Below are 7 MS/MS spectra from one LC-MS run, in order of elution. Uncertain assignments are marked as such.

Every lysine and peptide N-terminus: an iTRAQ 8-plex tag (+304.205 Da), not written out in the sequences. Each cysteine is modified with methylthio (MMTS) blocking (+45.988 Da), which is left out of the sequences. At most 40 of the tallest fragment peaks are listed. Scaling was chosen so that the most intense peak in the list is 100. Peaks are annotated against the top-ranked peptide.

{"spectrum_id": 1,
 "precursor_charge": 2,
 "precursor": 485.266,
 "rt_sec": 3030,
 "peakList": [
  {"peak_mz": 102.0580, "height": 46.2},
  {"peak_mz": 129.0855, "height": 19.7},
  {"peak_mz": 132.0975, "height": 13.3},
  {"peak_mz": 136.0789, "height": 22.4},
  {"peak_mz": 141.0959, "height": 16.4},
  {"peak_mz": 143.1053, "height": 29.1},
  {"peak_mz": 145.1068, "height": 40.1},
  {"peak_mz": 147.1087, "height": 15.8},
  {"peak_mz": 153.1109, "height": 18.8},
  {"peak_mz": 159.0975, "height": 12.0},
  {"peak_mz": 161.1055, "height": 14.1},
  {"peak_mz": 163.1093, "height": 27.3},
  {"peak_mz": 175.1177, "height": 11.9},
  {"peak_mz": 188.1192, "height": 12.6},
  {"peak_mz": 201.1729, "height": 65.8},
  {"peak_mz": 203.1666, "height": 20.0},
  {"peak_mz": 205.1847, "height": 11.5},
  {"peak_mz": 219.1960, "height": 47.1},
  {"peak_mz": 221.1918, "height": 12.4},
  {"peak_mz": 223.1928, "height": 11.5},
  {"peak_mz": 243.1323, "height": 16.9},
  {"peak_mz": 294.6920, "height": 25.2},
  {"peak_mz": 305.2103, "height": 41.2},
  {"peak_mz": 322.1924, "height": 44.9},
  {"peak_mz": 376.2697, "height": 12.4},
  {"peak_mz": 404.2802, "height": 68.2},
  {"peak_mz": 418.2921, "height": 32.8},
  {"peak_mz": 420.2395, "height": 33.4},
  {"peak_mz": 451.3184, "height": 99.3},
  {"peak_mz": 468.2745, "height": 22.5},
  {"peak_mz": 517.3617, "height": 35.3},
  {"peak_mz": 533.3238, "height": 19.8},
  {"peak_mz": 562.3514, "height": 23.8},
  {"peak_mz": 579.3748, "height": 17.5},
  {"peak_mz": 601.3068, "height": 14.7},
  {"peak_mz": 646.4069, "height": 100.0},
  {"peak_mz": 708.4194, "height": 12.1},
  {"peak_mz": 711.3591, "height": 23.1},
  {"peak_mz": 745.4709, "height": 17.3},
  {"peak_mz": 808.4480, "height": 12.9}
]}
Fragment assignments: none made
Best hit: unknown
Measured neutral mass: 968.517 Da

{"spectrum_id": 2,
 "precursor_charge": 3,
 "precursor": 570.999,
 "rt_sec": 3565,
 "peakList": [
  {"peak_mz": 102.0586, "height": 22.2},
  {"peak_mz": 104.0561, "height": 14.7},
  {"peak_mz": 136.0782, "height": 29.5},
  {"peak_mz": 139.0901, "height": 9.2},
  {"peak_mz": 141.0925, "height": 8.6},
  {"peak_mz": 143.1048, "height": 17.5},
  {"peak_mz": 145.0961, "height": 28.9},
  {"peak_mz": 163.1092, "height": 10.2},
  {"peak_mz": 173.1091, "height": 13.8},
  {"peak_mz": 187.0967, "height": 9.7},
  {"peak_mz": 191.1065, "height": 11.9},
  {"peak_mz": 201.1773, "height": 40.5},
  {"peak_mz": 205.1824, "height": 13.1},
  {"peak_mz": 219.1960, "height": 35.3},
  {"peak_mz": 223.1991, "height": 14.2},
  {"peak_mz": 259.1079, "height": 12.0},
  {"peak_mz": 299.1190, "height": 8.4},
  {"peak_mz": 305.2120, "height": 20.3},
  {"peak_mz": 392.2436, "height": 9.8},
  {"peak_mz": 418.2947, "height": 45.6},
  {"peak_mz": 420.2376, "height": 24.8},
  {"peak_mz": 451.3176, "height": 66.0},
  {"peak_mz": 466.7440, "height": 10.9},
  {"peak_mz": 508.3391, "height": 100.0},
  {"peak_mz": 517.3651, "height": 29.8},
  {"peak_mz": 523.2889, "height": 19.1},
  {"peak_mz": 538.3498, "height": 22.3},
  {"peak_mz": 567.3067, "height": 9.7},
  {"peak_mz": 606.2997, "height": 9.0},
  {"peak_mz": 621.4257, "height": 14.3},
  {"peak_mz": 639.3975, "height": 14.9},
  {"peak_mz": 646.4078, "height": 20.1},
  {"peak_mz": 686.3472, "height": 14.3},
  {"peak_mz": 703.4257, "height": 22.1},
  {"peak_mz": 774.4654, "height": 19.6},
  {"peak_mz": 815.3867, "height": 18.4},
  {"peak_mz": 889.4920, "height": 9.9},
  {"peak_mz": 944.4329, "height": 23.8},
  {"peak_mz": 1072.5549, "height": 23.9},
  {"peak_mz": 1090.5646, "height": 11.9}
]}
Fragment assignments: y1+ 451.3176; y3+ 621.4257; b1+ 420.2376; b3+ 646.4078; b5+ 889.4920; b7+ 1090.5646; b7-H2O+ 1072.5549; a1+ 392.2436; tag ion 305.2120
Best hit: DLINENSGLK, favoured
Measured neutral mass: 1709.975 Da
Further peaks fit a co-eluting peptide: SMYEEMTSK/3 at m/z 571.96, with y2+ 538.3498; y3+ 639.3975; b3+ 686.3472; b4+ 815.3867; b5+ 944.4329

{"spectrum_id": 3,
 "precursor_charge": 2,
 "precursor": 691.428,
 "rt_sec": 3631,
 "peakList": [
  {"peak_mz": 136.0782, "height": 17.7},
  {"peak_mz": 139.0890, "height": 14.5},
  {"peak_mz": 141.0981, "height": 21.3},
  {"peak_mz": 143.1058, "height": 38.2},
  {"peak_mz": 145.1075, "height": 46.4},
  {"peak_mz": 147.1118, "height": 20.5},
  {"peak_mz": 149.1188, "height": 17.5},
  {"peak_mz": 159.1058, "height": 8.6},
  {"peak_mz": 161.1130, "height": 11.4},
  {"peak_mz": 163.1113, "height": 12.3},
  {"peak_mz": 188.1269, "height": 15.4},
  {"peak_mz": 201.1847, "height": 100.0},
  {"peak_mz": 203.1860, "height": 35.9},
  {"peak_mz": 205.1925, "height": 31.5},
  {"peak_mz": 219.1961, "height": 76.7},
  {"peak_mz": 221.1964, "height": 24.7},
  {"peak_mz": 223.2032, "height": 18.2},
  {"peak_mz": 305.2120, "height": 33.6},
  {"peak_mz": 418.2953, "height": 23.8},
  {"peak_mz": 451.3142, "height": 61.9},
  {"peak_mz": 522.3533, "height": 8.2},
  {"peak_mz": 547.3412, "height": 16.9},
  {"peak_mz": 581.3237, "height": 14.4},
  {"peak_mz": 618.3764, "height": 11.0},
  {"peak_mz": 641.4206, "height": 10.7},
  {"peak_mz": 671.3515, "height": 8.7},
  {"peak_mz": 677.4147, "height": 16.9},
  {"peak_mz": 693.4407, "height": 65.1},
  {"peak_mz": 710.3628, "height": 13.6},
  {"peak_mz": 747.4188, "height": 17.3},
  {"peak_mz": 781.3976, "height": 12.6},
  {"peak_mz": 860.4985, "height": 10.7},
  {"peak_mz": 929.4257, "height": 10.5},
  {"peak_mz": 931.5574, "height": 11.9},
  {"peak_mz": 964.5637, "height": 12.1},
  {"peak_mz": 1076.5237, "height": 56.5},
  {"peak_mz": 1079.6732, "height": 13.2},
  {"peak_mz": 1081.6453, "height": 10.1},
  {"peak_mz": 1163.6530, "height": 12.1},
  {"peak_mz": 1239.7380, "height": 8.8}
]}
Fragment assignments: y1+ 451.3142; y2+ 522.3533; y6+ 964.5637; b1+ 418.2953; b2+ 547.3412; b3+ 618.3764; b4+ 747.4188; b5+ 860.4985; b6+ 931.5574; tag ion 305.2120
Best hit: LEAELAK, uncertain or LEAEIAK, uncertain
Leucine and isoleucine cannot be told apart here.
Measured neutral mass: 1380.841 Da

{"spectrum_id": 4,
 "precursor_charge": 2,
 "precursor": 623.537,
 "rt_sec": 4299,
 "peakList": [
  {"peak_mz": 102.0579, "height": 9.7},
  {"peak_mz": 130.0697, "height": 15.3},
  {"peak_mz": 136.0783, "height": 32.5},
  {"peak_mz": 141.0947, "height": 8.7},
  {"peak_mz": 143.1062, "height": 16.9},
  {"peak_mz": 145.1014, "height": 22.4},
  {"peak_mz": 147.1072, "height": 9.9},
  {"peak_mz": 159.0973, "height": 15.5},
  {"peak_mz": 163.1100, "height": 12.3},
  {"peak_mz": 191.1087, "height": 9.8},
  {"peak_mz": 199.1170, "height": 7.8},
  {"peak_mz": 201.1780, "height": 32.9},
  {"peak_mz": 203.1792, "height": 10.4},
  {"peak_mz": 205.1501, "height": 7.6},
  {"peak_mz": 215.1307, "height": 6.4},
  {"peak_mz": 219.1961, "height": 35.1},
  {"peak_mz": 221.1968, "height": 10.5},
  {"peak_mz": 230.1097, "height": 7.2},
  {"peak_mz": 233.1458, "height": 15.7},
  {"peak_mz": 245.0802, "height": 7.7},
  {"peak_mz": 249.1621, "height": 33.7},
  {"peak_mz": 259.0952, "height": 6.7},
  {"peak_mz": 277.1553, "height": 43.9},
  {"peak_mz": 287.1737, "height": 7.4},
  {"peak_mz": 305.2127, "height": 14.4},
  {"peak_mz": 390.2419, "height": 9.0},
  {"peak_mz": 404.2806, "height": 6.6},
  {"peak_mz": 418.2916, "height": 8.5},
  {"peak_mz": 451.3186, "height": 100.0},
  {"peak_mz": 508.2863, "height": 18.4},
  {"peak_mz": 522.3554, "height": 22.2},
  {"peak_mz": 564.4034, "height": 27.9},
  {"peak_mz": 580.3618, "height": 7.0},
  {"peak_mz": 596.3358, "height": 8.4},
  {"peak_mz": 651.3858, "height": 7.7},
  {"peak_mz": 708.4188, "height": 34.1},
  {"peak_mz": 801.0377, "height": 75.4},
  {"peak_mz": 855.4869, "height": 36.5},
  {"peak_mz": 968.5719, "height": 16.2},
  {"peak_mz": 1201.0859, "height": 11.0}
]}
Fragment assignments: none made
Best hit: unidentified
Measured neutral mass: 1245.059 Da

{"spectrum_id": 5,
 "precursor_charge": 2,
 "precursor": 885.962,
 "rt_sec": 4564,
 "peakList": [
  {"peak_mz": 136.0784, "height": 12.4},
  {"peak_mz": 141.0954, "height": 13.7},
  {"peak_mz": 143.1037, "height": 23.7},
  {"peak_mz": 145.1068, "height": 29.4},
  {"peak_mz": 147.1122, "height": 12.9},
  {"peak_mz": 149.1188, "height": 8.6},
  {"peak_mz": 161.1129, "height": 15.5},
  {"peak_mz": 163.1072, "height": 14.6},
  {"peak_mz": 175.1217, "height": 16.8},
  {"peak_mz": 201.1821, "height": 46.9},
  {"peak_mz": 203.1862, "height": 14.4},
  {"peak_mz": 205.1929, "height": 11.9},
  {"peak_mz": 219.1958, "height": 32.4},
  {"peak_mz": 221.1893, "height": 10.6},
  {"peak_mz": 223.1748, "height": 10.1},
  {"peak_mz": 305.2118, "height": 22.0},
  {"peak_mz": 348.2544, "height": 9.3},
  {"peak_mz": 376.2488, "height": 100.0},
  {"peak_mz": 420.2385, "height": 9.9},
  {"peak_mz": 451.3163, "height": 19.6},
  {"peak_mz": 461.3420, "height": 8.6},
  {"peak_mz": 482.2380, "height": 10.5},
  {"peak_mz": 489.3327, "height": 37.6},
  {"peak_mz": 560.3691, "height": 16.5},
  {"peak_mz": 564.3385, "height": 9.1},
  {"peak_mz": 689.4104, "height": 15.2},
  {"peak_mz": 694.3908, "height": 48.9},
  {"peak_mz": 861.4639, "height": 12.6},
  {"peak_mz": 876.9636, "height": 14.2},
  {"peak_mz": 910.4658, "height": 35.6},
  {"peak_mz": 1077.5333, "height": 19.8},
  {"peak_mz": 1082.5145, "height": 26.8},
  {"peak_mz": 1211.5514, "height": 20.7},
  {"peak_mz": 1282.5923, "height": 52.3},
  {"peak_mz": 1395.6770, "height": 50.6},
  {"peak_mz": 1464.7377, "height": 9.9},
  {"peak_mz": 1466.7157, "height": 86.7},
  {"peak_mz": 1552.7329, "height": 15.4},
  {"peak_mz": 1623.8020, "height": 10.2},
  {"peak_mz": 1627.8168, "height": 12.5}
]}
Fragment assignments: none made
Best hit: no confident match
Measured neutral mass: 1769.909 Da

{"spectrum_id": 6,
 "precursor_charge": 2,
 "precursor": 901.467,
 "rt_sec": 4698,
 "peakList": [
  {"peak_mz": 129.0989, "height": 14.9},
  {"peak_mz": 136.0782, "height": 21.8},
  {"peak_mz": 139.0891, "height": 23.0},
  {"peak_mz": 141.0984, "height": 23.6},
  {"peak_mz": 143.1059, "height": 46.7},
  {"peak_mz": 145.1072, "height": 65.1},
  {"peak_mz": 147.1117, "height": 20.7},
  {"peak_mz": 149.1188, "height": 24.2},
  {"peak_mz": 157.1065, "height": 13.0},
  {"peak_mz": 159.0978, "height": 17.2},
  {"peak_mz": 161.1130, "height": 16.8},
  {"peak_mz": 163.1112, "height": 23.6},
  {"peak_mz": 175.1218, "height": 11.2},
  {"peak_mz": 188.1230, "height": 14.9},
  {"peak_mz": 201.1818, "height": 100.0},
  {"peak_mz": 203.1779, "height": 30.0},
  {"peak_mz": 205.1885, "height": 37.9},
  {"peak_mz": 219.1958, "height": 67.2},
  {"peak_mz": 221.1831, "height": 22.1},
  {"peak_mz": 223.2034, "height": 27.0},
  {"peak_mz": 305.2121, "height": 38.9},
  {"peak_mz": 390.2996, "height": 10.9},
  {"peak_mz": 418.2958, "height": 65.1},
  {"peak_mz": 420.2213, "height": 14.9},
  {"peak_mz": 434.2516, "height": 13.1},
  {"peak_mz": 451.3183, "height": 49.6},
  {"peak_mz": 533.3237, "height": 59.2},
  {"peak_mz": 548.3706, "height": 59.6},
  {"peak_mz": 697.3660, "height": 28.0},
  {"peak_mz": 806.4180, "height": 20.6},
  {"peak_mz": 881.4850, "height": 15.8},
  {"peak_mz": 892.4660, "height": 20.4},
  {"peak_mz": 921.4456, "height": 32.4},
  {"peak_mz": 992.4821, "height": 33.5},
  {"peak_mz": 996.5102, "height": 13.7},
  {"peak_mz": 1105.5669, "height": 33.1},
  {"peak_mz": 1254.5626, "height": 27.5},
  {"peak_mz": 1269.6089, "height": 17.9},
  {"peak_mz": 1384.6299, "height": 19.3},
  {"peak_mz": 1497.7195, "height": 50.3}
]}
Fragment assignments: y1+ 451.3183; y6+ 996.5102; y9+ 1269.6089; y10+ 1384.6299; b1+ 418.2958; b2+ 533.3237; b5+ 806.4180; a1+ 390.2996; prec-H2O++ 892.4660; tag ion 305.2121
Best hit: LDTGDSNSQEK, uncertain
Measured neutral mass: 1800.919 Da

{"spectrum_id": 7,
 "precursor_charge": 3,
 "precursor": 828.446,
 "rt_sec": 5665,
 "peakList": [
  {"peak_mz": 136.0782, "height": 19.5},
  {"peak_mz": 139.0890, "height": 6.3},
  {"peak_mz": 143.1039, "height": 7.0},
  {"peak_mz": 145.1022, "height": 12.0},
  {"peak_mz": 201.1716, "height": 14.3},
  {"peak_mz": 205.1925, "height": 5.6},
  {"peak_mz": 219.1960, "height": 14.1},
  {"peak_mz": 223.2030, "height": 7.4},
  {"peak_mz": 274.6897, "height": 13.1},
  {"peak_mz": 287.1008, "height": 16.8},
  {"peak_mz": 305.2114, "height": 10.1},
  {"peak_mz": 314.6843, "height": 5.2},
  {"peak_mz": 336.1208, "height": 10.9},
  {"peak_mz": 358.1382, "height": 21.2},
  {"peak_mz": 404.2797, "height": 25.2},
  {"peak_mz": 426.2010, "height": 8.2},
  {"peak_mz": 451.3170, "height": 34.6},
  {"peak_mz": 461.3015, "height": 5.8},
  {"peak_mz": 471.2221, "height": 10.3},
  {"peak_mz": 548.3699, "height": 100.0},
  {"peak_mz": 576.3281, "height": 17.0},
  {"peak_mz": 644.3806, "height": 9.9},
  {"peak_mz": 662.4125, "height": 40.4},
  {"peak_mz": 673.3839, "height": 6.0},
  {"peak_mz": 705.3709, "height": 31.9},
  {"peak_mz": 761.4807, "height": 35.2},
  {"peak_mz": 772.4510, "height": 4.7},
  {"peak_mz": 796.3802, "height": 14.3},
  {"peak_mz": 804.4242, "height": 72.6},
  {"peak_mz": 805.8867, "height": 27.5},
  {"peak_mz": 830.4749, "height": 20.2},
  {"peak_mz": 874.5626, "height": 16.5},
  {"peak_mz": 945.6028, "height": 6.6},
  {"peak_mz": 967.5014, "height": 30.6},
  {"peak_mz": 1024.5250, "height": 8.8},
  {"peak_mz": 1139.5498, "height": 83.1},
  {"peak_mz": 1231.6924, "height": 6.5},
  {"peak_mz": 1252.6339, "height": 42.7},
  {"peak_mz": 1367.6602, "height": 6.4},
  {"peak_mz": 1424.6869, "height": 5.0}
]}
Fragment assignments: none made
Best hit: unknown
Measured neutral mass: 2482.316 Da

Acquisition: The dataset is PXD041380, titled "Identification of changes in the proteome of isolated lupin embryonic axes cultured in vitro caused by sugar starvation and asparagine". Organisms in this study: Lupinus albus and Lupinus mutabilis. The study asks how sugar starvation and asparagine feeding change the proteome of lupin embryonic axes, with a focus on lipid breakdown, peroxisomes and autophagy. Embryonic axes of white lupin and Andean lupin were isolated from imbibed seeds and cultured for 96 h in the dark on Heller medium with or without 60 mM sucrose, each with or without 35 mM asparagine. Proteins were compared by multiplexed iTRAQ labelling in three independent experiments. Conditions of this sample: material: embryonic axes; time: 96 h in vitro culture; medium: Heller medium. The proteins had been digested by trypsin. Spectrometer: Q Exactive.